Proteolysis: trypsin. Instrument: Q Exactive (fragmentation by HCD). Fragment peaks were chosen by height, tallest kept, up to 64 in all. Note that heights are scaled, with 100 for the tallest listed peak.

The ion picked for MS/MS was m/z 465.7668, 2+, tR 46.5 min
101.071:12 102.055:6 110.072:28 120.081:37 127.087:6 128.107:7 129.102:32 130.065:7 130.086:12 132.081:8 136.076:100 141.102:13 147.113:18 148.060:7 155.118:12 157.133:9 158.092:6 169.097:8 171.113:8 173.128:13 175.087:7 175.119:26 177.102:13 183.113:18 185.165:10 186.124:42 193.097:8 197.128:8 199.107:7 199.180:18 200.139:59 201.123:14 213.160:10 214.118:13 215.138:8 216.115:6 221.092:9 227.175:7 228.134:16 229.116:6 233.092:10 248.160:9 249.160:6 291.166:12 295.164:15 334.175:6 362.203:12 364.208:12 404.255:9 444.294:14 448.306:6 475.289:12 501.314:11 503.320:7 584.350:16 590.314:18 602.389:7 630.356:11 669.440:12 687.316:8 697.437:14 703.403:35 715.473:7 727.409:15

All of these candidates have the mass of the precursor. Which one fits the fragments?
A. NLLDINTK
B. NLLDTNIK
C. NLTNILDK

Candidate A. A count of matched b and y ions gives 7 for A, 5 for B and 3 for C.

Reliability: 0.99
Ion assignments: y(1)-H2O 129.102, y(1)-NH3 130.086, y(1) 147.113, a(2) 200.139, b(2) 228.134, y(2) 248.160, y(3) 362.203, y(4) 475.289, y(5) 590.314, y(6) 703.403